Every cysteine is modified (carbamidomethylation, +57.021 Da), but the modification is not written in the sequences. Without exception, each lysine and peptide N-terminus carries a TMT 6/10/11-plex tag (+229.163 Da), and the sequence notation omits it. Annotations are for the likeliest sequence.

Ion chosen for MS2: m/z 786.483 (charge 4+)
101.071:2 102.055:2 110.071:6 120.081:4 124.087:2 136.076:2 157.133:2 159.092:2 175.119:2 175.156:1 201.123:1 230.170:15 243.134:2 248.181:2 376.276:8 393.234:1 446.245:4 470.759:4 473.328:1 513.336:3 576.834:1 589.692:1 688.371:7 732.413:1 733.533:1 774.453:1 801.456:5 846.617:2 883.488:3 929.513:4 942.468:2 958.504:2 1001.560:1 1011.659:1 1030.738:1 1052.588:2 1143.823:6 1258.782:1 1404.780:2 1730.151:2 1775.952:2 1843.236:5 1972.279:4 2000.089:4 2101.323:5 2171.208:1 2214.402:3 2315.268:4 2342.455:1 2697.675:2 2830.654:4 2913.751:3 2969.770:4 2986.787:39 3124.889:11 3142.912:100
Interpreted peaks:
mz,ion
376.28,y1
733.53,y2
846.62,y3
1030.74,y5
1143.82,y6
1730.15,y9
1843.24,y10
1972.28,y11
2101.32,y12
2214.40,y13
2342.46,y14
2697.68,y17
446.25,b2
688.37,b4
801.46,b5
929.51,b6
2000.09,b13
3142.91,prec
101.07,imm Q
102.06,imm E
230.17,tag ion
Likeliest peptide: TDLEIQIEELNKDLALLKK [confident, 99%]
Formula: C131[13C]16H252N28[15N]4O41 | Explained intensity: 59% | Backbone bonds with an ion: 13 of 18 | Protein match: Keratin, type I cytoskeletal 20 (KRT20, P35900) | Position in protein: 188-206 | Taxon: Homo sapiens | Order not fixed by the main ion series: T1-D2, L3-E4, N11-D13, A15-L16

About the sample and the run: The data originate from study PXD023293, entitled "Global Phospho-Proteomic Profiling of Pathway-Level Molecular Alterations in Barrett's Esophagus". Material from Homo sapiens was analysed. Conditions of this sample: material: esophageal biopsy; multiplexed: Barrett's esophagus, paired adjacent normal and non-Barrett's control biopsies. The proteins had been digested by trypsin. Note that the instrument was Q Exactive HF-X. Fragment peaks have been charge-reduced to 1+ wherever their charge could be determined.